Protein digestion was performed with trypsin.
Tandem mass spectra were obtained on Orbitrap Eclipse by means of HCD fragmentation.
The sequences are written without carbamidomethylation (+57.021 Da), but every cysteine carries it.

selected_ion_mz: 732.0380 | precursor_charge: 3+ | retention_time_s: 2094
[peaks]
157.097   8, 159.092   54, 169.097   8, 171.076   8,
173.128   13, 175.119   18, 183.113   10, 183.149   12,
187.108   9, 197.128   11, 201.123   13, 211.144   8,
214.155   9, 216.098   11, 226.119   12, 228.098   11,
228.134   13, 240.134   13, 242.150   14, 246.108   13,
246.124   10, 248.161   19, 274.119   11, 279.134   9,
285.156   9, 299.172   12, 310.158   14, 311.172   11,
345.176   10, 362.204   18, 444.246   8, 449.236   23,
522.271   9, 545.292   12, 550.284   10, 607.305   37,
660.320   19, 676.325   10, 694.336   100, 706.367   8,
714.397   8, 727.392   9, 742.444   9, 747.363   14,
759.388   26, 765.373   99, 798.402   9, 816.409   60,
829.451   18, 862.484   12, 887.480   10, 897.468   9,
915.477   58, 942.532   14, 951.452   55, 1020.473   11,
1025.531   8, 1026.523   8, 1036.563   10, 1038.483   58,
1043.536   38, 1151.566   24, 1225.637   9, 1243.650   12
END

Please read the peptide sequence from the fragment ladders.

The neutral mass calculated from the precursor m/z 732.0380 and charge 3+ is 2193.092 Da.

y series from the C-terminal end, starting value H2O + H+ (19.018):
y2 248.161: +229.143 = a gap, perhaps K + T
y3 362.204: +114.043 = N
y4 449.236: +87.032 = S
y5 550.284: +101.048 = T
y6 607.305: +57.021 = G
y7 694.336: +87.031 = S
y8 765.373: +71.037 = A
y9 951.452: +186.079 = W
y10 1038.483: +87.031 = S
y11 1151.566: +113.083 = L/I
Gap from the last y ion to MH+: 1042.53 = an unread stretch

b ions read from the N-terminal end; the starting point is a proton (1.007):
b(n) 545.292: +544.285 = an unread stretch
b(n) 660.320: +115.028 = D
b(n) 759.388: +99.068 = V
b(n) 816.409: +57.021 = G
b(n) 915.477: +99.068 = V
b(n) 1043.536: +128.059 = Q
b(n) 1243.650: +200.114 = a gap, perhaps L/I + S, or T + V

Result: <gap 544.285>DVGVQLSWASGTSN<gap 229.143>, incomplete where a mass is shown. L stands for leucine or isoleucine, which have the same mass.

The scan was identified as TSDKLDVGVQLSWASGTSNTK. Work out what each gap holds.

544.285 = TSDKL (calculated 544.286)
229.143 = TK (calculated 229.143)
Peptide mass: 2193.091 Da (calculated).

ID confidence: 99%
Peak annotations: int(VG) (157.097), W immonium (159.092), b2-H2O (171.076), int(LS-CO) (173.128), int(LS-H2O) (183.113), int(LS) (201.123), int(QL-CO) (214.155), int(NT) (216.098), int(SGT-H2O) (228.098), int(VQ) (228.134), int(QL) (242.150), int(SGT) (246.108), int(SW-CO) (246.124), y2 (248.161), int(SW) (274.119), int(GVQ) (285.156), y3-NH3 (345.176), y3 (362.204), int(SDKL) (444.246), y4 (449.236), b10 2+ (522.271), b5 (545.292), y5 (550.284), y6 (607.305), b6 (660.320), y7-H2O (676.325), y7 (694.336), b13-H2O 2+ (706.367), y8-H2O (747.363), b7 (759.388), y8 (765.373), b8-H2O (798.402), b8 (816.409), a9 (887.480), b9-H2O (897.468), b9 (915.477), y9 (951.452), y10-H2O (1020.473), b10-H2O (1025.531), y10 (1038.483), b10 (1043.536), y11 (1151.566), b12-H2O (1225.637), b12 (1243.650)